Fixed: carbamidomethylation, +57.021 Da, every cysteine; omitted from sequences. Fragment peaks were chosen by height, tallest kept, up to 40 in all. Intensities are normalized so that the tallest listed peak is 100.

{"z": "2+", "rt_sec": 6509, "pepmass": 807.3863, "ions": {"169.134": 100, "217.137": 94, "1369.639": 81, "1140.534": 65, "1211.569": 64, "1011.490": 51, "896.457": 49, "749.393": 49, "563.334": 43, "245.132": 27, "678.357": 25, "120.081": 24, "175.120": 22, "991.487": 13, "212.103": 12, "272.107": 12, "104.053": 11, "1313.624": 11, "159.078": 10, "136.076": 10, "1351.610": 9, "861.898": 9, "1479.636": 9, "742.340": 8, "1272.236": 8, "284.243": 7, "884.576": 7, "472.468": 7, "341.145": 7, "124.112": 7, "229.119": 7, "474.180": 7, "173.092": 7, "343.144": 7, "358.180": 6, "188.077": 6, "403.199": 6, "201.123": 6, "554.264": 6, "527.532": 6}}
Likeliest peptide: LMGTAEDFADQFLR
Est. probability: 99%
Elemental formula: C71H108N18O23S | Error: +1.6 ppm | Source protein: Surfeit locus protein 4 (SURF4, O15260) | Organism: Homo sapiens | Observed mass: 1612.758 Da
Fragment matches: imm(M) 104.053; imm(F) 120.081; GT internal 159.078; TA internal 173.092; y1 175.120; a2 217.137; b2 245.132; b4 403.199; y4 563.334; y5 678.357; y13-NH3++ 742.340; y6 749.393; y7 896.457; y8 1011.490; y9 1140.534; y10 1211.569; y12 1369.639

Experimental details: Taxon: Homo sapiens. Experimental condition: material: cultured cells; method: SILAC triplex (light, medium, heavy), Q Exactive HCD DDA; mixed cell types: embryonic stem cells, embryonic stem cell-derived MSC, bone marrow-derived MSC; extract: cytosolic protein fraction; fraction: 1. Note that fragmentation was by HCD.